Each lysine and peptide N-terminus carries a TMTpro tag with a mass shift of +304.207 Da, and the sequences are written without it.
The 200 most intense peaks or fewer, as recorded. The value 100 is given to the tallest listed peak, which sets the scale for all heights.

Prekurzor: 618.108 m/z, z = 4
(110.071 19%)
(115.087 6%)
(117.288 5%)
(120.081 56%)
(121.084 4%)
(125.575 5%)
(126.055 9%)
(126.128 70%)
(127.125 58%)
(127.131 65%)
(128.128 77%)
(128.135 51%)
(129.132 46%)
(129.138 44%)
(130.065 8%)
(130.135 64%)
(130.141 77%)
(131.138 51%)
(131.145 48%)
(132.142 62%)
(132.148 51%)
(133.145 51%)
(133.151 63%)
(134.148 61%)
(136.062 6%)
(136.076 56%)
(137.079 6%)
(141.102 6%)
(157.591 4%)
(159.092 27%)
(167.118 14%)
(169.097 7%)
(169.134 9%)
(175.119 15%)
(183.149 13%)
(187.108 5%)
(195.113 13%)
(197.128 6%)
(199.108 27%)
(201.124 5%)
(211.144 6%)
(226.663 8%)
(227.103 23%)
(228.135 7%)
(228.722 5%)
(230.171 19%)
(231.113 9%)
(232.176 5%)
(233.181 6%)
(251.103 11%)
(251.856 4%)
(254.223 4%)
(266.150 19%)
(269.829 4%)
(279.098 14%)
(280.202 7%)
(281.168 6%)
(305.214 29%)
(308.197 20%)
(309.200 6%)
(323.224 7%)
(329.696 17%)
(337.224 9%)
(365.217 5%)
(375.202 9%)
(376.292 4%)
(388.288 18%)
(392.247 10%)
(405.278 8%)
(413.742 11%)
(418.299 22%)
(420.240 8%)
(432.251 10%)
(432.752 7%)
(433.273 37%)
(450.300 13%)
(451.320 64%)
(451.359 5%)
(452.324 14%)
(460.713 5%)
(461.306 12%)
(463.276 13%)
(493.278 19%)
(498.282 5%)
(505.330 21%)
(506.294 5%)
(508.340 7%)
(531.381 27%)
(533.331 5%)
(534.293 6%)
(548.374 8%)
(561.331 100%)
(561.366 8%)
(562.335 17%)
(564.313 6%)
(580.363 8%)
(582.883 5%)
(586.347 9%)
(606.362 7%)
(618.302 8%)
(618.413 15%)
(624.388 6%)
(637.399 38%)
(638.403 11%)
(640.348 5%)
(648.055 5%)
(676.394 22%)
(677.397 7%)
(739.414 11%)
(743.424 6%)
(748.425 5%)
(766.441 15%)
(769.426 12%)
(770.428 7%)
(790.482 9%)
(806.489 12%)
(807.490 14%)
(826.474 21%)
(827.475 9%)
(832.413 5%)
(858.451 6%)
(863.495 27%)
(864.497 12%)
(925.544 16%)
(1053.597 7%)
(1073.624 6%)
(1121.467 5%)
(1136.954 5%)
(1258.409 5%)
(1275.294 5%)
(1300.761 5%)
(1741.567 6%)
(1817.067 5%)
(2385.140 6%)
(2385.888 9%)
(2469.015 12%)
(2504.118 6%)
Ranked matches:
- QQPPAVQFVPPLPEWK - 0.99
Elemental formula: C106[13C]14H183N23[15N]4O28; Explained intensity: 64%; Bonds covered: 10 of 15; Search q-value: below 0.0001; Source protein: Lysine-specific histone demethylase 1A (KDM1A, O60341); Position in protein: 632-647; Precursor neutral mass: 2468.403 Da
Marked peaks: 120.081 immonium F, 121.084 immonium F iso1, 126.128 reporter ion, 127.125 reporter ion, 127.131 reporter ion, 128.128 reporter ion, 128.135 reporter ion, 129.132 reporter ion, 129.138 reporter ion, 130.135 reporter ion, 130.141 reporter ion, 131.138 reporter ion, 131.145 reporter ion, 132.142 reporter ion, 132.148 reporter ion, 133.145 reporter ion, 133.151 reporter ion, 134.148 reporter ion, 159.092 immonium W, 266.150 int(PPA), 305.214 tag ion, 308.197 int(PPL), 309.200 int(PPL) iso1, 365.217 int(PPAV), 375.202 int(VQF), 405.278 a1, 432.251 y4++, 432.752 y4++ iso1, 433.273 b1, 451.320 y1, 452.324 y1 iso1, 493.278 int(PPAVQ), 534.293 int(PPLPE), 561.331 b2, 562.335 b2 iso1, 637.399 y2, 638.403 y2 iso1, 640.348 int(PPAVQF), 748.425 y3-H2O, 766.441 y3, 826.474 b5, 827.475 b5 iso1, 863.495 y4, 864.497 y4 iso1, 925.544 b6, 1053.597 b7, 1073.624 y6

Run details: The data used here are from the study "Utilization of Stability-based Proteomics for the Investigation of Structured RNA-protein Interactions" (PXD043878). The sample under study is from Homo sapiens. The protease used was trypsin. Note that the data were acquired on Orbitrap Exploris 480 with HCD fragmentation.